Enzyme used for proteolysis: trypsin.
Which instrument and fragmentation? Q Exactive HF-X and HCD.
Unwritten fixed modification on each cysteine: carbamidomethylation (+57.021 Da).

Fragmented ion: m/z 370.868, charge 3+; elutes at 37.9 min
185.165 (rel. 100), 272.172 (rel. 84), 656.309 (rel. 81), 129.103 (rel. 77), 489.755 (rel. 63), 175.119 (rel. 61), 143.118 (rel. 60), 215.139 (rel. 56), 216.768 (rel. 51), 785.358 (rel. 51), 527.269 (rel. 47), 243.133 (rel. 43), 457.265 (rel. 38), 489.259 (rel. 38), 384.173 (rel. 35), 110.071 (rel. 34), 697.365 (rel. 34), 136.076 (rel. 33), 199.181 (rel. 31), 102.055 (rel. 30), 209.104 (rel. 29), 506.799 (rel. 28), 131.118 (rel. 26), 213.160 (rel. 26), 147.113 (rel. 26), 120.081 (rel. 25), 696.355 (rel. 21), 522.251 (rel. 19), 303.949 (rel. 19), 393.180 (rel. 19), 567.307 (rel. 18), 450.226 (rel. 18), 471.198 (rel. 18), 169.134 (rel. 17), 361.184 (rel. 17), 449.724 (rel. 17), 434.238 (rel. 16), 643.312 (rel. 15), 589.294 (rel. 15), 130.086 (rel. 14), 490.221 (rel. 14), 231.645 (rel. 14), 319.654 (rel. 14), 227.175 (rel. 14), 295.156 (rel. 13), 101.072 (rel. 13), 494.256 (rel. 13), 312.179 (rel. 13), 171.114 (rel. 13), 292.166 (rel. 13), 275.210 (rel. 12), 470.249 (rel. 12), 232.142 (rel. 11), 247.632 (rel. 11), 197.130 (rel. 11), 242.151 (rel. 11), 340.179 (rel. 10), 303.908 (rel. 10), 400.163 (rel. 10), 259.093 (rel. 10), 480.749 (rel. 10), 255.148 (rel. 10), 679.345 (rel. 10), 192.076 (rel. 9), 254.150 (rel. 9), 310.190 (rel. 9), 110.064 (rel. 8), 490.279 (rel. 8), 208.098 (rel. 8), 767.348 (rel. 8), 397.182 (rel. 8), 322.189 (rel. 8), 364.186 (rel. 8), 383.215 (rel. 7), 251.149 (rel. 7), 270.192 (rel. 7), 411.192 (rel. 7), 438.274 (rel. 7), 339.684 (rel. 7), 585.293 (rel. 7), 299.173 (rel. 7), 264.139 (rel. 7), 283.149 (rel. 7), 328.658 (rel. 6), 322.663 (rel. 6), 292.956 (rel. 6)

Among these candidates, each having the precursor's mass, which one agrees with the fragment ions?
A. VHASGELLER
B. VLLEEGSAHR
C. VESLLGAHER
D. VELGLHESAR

Option B, VLLEEGSAHR. The counts of b and y ions that match are 1 for A, 12 for B, 1 for C and 1 for D.

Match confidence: 99%
Fragment matches:
102.055 imm E
110.071 imm H
175.119 y1+
185.165 a2+
213.160 b2+
264.139 y5++
295.156 y2-NH3+
312.179 y2+
319.654 y6-H2O++
328.658 y6++
383.215 y3+
384.173 y7-H2O++
393.180 y7++
449.724 y8++
450.226 y8++ isotope
470.249 y4+
527.269 y5+
656.309 y6+
767.348 y7-H2O+
785.358 y7+